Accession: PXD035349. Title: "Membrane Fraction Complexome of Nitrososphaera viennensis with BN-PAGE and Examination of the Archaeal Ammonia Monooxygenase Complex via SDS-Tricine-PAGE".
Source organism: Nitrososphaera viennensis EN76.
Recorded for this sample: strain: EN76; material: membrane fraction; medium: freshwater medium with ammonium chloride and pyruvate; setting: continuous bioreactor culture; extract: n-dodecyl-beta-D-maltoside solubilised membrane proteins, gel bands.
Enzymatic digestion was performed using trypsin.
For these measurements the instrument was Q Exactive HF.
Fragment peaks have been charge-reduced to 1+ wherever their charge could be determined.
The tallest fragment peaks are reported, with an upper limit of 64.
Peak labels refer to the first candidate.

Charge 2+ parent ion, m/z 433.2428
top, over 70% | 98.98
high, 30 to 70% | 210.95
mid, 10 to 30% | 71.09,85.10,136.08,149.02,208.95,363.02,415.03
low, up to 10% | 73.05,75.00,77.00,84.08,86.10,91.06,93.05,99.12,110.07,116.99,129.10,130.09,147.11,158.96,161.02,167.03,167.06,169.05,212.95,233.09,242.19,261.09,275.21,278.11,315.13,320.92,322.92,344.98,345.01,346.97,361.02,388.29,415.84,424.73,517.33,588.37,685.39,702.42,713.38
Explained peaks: y1 +K 147.11, y2 +K 275.21, y3 +L 388.29, y4 +E 517.33, y5 +A 588.37, y6 +N 702.42, b2 +YN 278.11, y1-H2O 129.10, y1-NH3 130.09, y6-NH3 685.39, b2-NH3 261.09, precursor-NH3^2+ 424.73, imm. K-NH3 84.08, imm. L/I 86.10, imm. Y 136.08
Peptide: YNAELKK (probable)
Elemental formula: C39H64N10O12; Error: +0.6 ppm; Intensity explained: 15%; Bonds covered: 6 of 6; Protein match: ABC uptake transporter, substrate-binding protein (NVIE_024150, A0A060HND3); Residues: 288-294; Taxon: Nitrososphaera viennensis; Neutral mass: 864.471 Da; Cleavage: one end was not made by the enzyme; Stretches of unproven order: none